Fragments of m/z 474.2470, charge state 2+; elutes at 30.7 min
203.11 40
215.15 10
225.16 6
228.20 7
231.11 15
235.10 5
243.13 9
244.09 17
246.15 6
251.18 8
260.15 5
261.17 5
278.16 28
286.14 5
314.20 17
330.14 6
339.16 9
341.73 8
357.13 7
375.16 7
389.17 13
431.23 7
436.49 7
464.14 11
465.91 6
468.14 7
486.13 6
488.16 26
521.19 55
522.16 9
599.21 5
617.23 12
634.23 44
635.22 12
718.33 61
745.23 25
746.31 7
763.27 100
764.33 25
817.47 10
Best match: AIELGGEMK
Posterior probability: 99%
Modified residues: none; Molecular formula: C40H70N10O14S; Theoretical neutral mass: 946.4794 Da; From protein: Tryptophan synthase alpha chain (trpA, P07601); Protein's organism: Bacillus subtilis
What each peak is: {"278.16": "y2", "464.14": "y4", "521.19": "y5", "634.23": "y6", "763.27": "y7", "314.20": "b3", "260.15": "y2-H2O", "389.17": "y3-H2O", "617.23": "y6-NH3", "745.23": "y7-H2O", "286.14": "a3", "522.16": "y5 13C", "635.22": "y6 13C", "764.33": "y7 13C"}

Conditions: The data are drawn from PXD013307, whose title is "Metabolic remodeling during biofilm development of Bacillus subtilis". The sample under study is from Bacillus subtilis subsp. subtilis NCIB 3610 = ATCC 6051 = DSM 10. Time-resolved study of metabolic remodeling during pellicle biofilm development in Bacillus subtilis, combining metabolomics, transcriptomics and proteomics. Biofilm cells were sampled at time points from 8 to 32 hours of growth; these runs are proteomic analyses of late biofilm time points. The sample: strain: NCIB 3610; material: pellicle biofilm cells; time: 32 h. The sample was digested using trypsin. The method of fragmentation was HCD. The fragment scans are low resolution (about ±0.5 m/z).